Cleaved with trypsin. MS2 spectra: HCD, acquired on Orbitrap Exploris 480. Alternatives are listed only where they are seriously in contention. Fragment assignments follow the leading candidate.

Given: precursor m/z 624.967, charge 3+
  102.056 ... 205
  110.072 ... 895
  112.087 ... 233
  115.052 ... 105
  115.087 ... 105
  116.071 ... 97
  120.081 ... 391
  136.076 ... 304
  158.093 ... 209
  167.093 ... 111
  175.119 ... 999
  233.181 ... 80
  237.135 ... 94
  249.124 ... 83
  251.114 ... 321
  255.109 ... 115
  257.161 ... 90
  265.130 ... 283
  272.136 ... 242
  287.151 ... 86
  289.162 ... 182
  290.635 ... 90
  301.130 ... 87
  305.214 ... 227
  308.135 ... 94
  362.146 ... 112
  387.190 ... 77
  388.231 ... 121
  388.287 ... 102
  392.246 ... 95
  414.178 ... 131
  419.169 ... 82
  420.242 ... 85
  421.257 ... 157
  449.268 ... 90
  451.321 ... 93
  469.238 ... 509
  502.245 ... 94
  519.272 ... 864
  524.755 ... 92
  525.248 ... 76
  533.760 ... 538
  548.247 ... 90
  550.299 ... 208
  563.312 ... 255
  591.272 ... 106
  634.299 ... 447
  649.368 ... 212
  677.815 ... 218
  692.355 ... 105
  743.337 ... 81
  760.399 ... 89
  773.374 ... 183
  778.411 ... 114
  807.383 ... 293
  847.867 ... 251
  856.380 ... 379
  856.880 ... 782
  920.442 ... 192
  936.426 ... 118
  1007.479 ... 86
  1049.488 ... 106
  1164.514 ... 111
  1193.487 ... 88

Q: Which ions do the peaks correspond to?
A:
175.119,y1
289.162,y2
388.231,y3
519.272,y4
634.299,y5
469.238,y7++
533.760,y8++
591.272,y9++
392.246,b1
449.268,b2
563.312,b3
692.355,b4
807.383,b5
936.426,b6
677.815,b9++
743.337,b10++
158.093,y1-NH3
272.136,y2-NH3
502.245,y4-NH3
773.374,y6-NH3
387.190,y6-NH3++
920.442,y7-NH3
1049.488,y8-NH3
524.755,y8-H2O++
525.248,y8-NH3++
1164.514,y9-NH3
548.247,int. DEFR
102.056,E immonium
112.087,R-NH3 immonium
120.081,F immonium
305.214,whole tag

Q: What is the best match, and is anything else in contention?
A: [+304.2071]-SGNEDEFRDMVNR
Estimated confidence: very high

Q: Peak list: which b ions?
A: b1, b2, b3, b4, b5, b6, b9 and b10.